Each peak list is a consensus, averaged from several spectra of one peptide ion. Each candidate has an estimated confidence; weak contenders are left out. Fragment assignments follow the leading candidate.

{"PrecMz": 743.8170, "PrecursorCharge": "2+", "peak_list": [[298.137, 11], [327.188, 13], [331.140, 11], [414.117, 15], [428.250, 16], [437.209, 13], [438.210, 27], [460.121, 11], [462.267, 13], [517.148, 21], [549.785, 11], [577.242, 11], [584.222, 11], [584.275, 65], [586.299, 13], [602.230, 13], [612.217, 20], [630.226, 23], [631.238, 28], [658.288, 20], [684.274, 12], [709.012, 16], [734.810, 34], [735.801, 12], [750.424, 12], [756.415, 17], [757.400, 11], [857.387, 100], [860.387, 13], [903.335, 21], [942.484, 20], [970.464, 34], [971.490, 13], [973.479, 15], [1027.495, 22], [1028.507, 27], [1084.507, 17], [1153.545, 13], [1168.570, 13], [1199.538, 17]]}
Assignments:
437.21 y(3) +FDR
584.28 y(4) +F
857.39 y(6) +LC[Carbamidomethyl]
970.46 y(7) +L
1027.50 y(8) +G
1084.51 y(9) +G
1199.54 y(10) +N[Deamidated]
460.12 b(5)
517.15 b(6) +G
630.23 b(7) +L
903.34 b(9) +LC[Carbamidomethyl]
612.22 b(7)-H2O
602.23 a(7)
734.81 precursor-H2O(2+)
1028.51 y(8) iso1
Top hit: DGDN[Deamidated]GGLLC[Carbamidomethyl]FFDR (secure)
Formula: C63H91N17O23S
Explained intensity: 55%
Order not fixed by the main ion series: D1-D3, L8-C9, F11-R13

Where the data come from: Sample: Zea mays. Frag. method: CID.